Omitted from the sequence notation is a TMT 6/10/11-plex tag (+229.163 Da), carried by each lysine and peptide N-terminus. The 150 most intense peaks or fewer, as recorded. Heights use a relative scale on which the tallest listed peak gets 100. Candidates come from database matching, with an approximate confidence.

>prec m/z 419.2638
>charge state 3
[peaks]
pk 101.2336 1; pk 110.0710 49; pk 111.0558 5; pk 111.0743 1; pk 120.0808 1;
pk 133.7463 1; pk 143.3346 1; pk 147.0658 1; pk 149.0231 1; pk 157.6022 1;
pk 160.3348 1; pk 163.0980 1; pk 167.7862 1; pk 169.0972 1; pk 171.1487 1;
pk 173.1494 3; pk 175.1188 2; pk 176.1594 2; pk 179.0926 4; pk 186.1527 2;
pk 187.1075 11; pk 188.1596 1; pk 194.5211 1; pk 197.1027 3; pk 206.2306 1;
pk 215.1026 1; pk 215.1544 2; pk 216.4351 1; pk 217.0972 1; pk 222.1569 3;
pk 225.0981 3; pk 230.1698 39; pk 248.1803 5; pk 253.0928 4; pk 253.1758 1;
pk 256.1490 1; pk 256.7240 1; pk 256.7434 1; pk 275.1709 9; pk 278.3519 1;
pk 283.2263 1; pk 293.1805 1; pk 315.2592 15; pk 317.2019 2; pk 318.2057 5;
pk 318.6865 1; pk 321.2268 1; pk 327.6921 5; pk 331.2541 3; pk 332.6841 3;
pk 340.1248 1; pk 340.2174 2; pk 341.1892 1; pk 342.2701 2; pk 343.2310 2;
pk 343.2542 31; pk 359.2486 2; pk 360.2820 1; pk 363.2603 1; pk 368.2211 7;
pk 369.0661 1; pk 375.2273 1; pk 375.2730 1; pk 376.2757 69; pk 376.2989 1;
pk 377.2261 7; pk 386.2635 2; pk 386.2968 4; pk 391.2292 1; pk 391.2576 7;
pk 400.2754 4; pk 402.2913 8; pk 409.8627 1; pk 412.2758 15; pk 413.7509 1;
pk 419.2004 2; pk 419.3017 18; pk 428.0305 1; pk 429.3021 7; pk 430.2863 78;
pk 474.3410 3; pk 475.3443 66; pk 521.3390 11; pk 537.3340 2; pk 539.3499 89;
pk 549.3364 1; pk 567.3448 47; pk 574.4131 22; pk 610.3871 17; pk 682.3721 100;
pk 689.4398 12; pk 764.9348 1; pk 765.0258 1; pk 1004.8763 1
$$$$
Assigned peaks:
- 682.3721: b4
- 539.3499: a3
- 430.2863: b2
- 376.2757: y1
- 475.3443: y2
- 110.0710: immonium H
- 567.3448: b3
- 230.1698: intact tag
- 343.2542: b1
- 574.4131: y3
- 315.2592: a1
- 412.2758: b2-H2O
- 689.4398: y4
- 187.1075: int DV-CO
- 275.1709: b3-H2O 2+
- 402.2913: a2
- 253.0928: int HD
- 332.6841: b4-H2O 2+
- 197.1027: int SH-CO
- 225.0981: int SH
- 359.2486: y1-NH3
- 549.3364: b3-H2O
- 340.1248: int SHD
- 215.1026: int DV
- 413.7509: y5 2+
- 111.0743: immonium H 13C
Call: ISHDVVK (firm)
Modifications: only the fixed ones
Precursor error: -0.5 ppm
Explained intensity: 79%
Backbone bonds with an ion: 6 of 6
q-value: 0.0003
Neutral mass: 1254.770 Da

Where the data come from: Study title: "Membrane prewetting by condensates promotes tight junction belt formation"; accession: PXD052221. The sample was obtained from Canis lupus familiaris. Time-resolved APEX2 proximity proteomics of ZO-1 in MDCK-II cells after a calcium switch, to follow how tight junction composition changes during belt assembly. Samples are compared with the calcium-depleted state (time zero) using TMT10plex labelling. Sample conditions: strain: MDCK-II. Enzyme: trypsin. Instrument | Orbitrap Fusion Lumos.